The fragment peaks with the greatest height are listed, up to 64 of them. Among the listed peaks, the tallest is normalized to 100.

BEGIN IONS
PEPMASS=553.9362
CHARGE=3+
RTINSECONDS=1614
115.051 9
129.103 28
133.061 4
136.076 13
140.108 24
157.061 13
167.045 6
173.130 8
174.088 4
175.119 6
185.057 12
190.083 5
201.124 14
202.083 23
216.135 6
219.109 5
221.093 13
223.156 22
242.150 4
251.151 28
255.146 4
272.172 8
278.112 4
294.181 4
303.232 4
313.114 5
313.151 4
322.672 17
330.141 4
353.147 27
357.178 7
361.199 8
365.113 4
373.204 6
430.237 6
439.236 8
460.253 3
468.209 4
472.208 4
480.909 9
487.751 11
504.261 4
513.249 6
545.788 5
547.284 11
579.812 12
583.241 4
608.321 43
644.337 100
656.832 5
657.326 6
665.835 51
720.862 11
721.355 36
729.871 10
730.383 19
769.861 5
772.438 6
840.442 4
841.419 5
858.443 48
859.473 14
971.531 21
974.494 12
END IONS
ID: SNQNGK[Carbamidomethyl]DSKPSSTPR [0.40]
Peak labels: y1 175.119; y2 272.172; y4 460.253; y5 547.284; y6 644.337; y6²⁺ 322.672; y7 772.438; y8 859.473; y8²⁺ 430.237; y9 974.494; y9²⁺ 487.751; y12²⁺ 665.835; y13²⁺ 729.871; b2 202.083; b3 330.141; y2-NH3 255.146; y12-H2O²⁺ 656.832; y12-NH3²⁺ 657.326; y13-H2O²⁺ 720.862; y13-NH3²⁺ 721.355; b2-NH3 185.057; b3-NH3 313.114; a2 174.088; internal SK 216.135

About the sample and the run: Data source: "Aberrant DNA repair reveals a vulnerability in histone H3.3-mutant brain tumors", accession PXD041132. Organism of origin: Homo sapiens. The sample: strain: U2OS; material: cells (histone gel bands from total extract). Digestion protease: trypsin. Recorded with HCD fragmentation (instrument: Q Exactive HF).